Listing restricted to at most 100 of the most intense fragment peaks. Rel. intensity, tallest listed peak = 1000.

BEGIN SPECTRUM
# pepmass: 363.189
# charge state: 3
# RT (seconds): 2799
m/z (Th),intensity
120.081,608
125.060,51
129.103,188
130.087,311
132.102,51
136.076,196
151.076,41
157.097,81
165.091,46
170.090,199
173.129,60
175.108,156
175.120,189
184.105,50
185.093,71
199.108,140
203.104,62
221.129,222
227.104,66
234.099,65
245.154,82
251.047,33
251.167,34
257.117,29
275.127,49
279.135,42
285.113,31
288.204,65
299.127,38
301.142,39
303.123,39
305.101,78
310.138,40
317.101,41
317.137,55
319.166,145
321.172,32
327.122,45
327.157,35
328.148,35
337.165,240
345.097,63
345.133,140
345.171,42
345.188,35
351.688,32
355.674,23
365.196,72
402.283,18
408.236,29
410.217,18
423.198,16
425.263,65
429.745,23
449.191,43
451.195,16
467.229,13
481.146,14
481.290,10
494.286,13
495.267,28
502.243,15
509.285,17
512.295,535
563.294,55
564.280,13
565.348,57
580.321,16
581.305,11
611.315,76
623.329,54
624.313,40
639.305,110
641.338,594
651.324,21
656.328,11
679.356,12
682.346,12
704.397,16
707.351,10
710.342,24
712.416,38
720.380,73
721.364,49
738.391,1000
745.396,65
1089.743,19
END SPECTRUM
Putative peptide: TTFPESHLR (0.99)
Share of listed intensity explained: 51%; Backbone bonds with an ion: 7 of 8; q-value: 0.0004; Protein: Gamma-interferon-inducible protein 16 (IFI16, Q16666); Location: 419-427; Protein's organism: Homo sapiens; Observed mass: 1086.545 Da; Residues the ladder does not order: none
Assignments: 120.08 [imm. F], 175.11 [a2], 175.12 [y1], 185.09 [b2-H2O], 199.11 [internal-PE-CO], 203.10 [b2], 227.10 [internal-PE], 288.20 [y2], 321.17 [y5++], 408.24 [y3-NH3], 425.26 [y3], 451.20 [internal-PESH], 467.23 [internal-ESHL], 494.29 [y4-H2O], 495.27 [y4-NH3], 512.30 [y4], 564.28 [internal-PESHL], 623.33 [y5-H2O], 624.31 [y5-NH3], 641.34 [y5], 720.38 [y6-H2O], 721.36 [y6-NH3], 738.39 [y6]

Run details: Source organism: Homo sapiens. Sample details: material: lung tumor tissue; clinical group: non-small cell lung carcinoma; extract: MHC class I immunoprecipitation (W6/32), eluted peptides. Measurement was carried out with no protease digestion. Spectra were acquired on orbitrap.